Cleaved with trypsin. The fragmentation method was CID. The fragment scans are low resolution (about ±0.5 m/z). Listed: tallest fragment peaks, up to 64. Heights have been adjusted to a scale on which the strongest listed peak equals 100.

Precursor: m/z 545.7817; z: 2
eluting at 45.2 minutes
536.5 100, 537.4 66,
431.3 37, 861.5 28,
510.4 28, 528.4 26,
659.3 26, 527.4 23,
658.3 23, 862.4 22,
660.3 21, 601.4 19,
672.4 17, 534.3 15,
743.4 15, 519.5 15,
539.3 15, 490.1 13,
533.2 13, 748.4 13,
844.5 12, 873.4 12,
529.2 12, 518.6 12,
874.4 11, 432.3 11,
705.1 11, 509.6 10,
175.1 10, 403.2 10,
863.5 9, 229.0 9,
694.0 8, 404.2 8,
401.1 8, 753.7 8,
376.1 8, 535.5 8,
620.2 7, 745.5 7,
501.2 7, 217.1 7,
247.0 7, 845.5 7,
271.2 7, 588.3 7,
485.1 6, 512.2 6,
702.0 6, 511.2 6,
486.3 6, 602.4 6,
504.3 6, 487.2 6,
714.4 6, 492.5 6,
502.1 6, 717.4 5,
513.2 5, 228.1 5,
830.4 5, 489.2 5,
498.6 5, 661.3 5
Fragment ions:
431.3  y4+
601.4  y6+ +GL
672.4  y7+ +A
743.4  y8+ +A
844.5  y9+ +T
247.0  b2+ +DM
490.1  b5+ +TAA
717.4  b8+ +GLG
830.4  b9+ +L
229.0  b2-H2O+
401.1  b4-H2O+
536.5  p-H2O++
432.3  y4+ iso1
602.4  y6+ iso1
845.5  y9+ iso1
Plausible peptides: {"DMTAAGLGLNK": "99%"}
PTMs: none
Matched intensity: 31%
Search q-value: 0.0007
Precursor neutral mass: 1089.549 Da
Residues whose order the peaks leave open: D1-M2, G6-L7, N10-K11